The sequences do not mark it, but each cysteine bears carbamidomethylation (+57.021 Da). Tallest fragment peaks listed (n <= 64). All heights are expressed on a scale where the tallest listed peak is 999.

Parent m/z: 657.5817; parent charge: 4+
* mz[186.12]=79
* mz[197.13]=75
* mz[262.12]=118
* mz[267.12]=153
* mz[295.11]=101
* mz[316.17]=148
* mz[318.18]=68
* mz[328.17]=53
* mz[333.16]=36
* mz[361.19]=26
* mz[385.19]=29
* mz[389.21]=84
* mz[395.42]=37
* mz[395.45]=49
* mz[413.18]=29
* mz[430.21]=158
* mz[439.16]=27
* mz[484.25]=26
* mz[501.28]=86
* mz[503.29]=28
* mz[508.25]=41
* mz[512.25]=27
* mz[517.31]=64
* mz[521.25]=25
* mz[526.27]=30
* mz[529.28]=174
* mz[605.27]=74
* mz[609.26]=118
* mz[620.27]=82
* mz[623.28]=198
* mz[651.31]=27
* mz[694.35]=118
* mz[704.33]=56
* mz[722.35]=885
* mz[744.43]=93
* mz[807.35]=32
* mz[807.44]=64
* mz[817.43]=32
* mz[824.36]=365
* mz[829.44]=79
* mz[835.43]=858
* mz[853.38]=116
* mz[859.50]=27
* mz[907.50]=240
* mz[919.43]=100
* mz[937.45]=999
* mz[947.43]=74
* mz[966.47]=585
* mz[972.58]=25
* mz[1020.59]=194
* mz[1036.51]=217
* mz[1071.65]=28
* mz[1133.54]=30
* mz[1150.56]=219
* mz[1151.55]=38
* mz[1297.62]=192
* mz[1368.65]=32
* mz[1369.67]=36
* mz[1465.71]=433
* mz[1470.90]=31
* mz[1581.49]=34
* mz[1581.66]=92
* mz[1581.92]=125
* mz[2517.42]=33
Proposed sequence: LAGHEDVIMPVPAFNVIN[Ammonia-loss]GGSHAGNK [0.70]; something else [0.30]
What each peak is: [(197.13, "int PV"), (262.12, "int FN"), (316.17, "int PAF"), (318.18, "y3"), (328.17, "int MPV"), (333.16, "int AFN"), (361.19, "int FNV"), (389.21, "y4"), (430.21, "int PAFN"), (439.16, "int GHED"), (508.25, "b5"), (526.27, "y5"), (529.28, "int PAFNV"), (605.27, "b6-H2O"), (623.28, "b6"), (694.35, "a7"), (704.33, "b7-H2O"), (722.35, "b7"), (807.35, "y9-NH3"), (807.44, "a8"), (817.43, "b8-H2O"), (824.36, "y9"), (835.43, "b8"), (919.43, "y10-H2O"), (937.45, "y10"), (966.47, "b9"), (1036.51, "y11"), (1133.54, "y12-NH3"), (1150.56, "y12"), (1297.62, "y13"), (1368.65, "y14"), (1369.67, "y14 M+1"), (1465.71, "y15")]

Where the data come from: The analysed material came from Schistosoma mansoni. Experimental condition: material: esophageal fragment; time: adult, 45 days after mouse infection. Cleaved with trypsin.